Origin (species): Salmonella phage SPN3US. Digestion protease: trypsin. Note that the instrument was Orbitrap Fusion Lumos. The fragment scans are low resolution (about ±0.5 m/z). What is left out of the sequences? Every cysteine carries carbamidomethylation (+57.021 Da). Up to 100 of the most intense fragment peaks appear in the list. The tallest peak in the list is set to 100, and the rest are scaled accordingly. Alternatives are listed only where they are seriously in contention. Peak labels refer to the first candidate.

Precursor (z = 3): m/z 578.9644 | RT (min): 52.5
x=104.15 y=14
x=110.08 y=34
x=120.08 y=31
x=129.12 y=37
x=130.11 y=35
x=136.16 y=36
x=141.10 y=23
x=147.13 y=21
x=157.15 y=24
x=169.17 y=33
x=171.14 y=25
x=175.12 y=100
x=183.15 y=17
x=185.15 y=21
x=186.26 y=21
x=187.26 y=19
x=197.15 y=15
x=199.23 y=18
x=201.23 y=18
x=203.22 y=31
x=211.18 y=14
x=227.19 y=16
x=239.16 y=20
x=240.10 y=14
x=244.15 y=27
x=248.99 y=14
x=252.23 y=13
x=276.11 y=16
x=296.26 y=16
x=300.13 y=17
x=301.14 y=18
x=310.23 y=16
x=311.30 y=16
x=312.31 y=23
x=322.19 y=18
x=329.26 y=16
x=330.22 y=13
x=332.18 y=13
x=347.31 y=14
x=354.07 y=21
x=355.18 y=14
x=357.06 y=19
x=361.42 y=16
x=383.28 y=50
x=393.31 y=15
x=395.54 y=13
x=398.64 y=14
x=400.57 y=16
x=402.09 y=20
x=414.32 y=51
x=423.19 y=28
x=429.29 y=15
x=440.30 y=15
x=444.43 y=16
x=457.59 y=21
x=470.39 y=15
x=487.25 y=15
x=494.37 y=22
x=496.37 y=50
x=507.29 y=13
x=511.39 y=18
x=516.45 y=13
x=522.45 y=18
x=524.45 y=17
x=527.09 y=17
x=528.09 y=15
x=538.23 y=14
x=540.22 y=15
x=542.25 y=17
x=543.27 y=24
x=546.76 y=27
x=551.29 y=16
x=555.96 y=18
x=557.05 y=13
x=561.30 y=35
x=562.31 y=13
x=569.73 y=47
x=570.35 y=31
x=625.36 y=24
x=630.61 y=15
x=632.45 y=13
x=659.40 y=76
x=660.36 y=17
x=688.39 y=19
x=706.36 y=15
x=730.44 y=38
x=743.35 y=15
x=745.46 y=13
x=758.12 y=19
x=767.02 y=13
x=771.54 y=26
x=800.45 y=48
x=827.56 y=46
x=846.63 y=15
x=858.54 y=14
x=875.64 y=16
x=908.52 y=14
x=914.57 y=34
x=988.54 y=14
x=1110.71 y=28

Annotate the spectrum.
imm(M) 104.15, imm(H) 110.08, imm(Y) 136.16, y1 or a2 175.12, b2-H2O 185.15, b2 203.22, b3 300.13, y2 312.31, y3 383.28, y7++ 414.32, y4 496.37, y9++ or b5-NH3 507.29, y10++ 555.96, b6 625.36, y5 659.40, y5 iso1 660.36, y6 730.44, y14++ 767.02, y7 827.56, b9 908.52, y8 914.57, y10 1110.71

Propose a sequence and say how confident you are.
MAPSHTPVSPAYLAHR
Match probability: 0.99